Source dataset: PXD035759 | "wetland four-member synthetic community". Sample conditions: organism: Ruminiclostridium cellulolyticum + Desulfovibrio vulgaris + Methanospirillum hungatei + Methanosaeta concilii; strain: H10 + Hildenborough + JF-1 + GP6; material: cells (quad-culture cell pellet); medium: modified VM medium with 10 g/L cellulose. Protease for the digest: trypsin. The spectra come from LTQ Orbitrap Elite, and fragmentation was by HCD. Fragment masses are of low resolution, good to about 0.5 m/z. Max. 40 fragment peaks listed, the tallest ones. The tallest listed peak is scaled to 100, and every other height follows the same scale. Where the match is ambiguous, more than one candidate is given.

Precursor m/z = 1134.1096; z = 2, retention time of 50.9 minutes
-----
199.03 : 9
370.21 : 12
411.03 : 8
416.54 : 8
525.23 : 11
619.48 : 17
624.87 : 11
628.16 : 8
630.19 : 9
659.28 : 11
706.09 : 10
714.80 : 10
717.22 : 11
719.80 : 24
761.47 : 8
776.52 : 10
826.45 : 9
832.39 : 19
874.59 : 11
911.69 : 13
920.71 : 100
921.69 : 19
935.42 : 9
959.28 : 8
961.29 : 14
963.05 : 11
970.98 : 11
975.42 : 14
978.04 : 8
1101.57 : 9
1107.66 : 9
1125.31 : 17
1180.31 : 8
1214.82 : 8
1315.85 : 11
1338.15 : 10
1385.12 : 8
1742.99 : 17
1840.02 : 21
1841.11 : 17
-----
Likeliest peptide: WLQPPSTAATLNLAAIAAQSSR (0.90)
Modifications: none
Chemical formula: C100H163N29O31
Intensity explained: 47%
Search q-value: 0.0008
Species: Ruminiclostridium cellulolyticum
Residues whose order the peaks leave open: W1-Q3, P5-A9, N12-L13, A14-I16, A17-R22
Fragment matches: b4+ at 525.23 | y6+ at 619.48 | y9+ at 874.59 | y19-H2O++ at 911.69 | y19++ at 920.71 | b9-NH3+ at 935.42 | y11+ at 1101.57 | precursor-H2O++ at 1125.31 | y12+ at 1214.82 | y13+ at 1315.85 | y18+ at 1742.99 | y19+ at 1840.02 | y19+ isotope at 1841.11